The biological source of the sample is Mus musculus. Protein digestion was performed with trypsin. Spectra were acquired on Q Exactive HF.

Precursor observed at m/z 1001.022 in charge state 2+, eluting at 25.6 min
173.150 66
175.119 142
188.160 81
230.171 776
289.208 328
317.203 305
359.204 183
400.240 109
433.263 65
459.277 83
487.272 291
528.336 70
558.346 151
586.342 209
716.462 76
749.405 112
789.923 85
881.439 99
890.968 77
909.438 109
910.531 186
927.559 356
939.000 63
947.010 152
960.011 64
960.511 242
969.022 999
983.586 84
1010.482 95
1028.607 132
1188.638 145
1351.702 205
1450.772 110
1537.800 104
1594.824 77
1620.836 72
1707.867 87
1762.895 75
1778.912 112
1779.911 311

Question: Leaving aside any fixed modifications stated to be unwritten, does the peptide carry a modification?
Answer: Yes, record a TMT 6/10/11-plex tag on the N-terminus, oxidation on M2, carbamidomethylation on C6 and a TMT 6/10/11-plex tag on K10.

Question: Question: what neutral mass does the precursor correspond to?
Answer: 2000.029 Da, calculated as (m/z − 1.00728) × 2.

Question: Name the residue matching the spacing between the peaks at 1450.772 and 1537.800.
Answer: The gap amounts to 87.028; the matching residue is serine (S) at residue mass 87.032.

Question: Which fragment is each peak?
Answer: prec-CH4SO^2 (969.022) | cleaved tag (230.171) | y6 (927.559) | a1 (289.208) | b1 (317.203) | b3-CH4SO (487.272) | b4-CH4SO (586.342) | y9 (1351.702) | y6-NH3 (910.531) | y3 (359.204) | y8 (1188.638) | y1 (175.119) | y7 (1028.607) | b5-CH4SO (749.405) | y10 (1450.772) | b2-CH4SO (400.240) | b6-CH4SO (909.438) | y11 (1537.800) | b7-CH4SO (1010.482) | y4 (716.462) | y12-CH4SO (1620.836)

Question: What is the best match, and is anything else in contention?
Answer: (tmt)-SM(ox)SVYC(cam)TPNK(tmt)PSR (confidence 99%)

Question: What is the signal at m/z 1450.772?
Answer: The peak at m/z 1450.772 comes from y10, that is, the last 10 residues (VYCTPNKPSR), charge 1+.

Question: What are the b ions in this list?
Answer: b1.

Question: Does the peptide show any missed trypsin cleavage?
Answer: It has none.

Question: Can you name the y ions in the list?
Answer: y1, y3, y4, y6, y7, y8, y9, y10 and y11.